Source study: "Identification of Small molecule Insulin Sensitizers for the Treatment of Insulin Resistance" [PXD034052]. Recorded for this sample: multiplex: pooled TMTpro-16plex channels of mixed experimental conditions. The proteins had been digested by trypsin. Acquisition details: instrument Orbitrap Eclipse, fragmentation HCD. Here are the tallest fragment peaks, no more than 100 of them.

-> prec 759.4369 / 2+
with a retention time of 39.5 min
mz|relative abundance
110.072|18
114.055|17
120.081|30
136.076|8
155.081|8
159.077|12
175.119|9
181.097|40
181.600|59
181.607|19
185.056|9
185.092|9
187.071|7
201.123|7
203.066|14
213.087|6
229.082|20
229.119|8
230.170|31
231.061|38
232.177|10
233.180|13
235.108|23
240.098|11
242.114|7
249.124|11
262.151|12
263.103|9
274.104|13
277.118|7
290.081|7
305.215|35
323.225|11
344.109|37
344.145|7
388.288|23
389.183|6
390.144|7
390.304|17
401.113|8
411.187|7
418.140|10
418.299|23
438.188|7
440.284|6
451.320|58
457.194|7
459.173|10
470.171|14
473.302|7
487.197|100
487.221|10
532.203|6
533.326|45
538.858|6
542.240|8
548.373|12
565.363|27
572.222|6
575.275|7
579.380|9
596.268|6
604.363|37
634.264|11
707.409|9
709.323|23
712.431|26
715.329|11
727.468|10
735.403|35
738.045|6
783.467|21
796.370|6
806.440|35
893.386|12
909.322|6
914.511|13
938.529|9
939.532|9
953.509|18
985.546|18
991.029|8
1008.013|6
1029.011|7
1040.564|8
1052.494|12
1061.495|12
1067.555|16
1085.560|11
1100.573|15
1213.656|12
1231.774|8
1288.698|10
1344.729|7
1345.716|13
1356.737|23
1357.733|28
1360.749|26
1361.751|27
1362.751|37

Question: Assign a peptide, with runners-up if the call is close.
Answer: (+304.21)-LDAMAFNK(+304.21)
Certainty: 0.99

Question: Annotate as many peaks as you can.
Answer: [(451.320, "y1"), (565.363, "y2"), (712.431, "y3"), (783.467, "y4"), (914.511, "y5"), (985.546, "y6"), (1100.573, "y7"), (418.299, "b1"), (533.326, "b2"), (604.363, "b3"), (735.403, "b4"), (806.440, "b5"), (953.509, "b6"), (1067.555, "b7"), (390.304, "a1"), (707.409, "a4"), (120.081, "immonium F"), (305.215, "whole tag")]

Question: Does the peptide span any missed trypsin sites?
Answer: Missed sites: 0.

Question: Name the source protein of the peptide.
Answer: Beta-hexosaminidase subunit beta (Hexb, P20060), residues 202 to 209.

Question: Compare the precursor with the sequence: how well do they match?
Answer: m/z calculated: 759.4357. Resulting error: +1.6 ppm.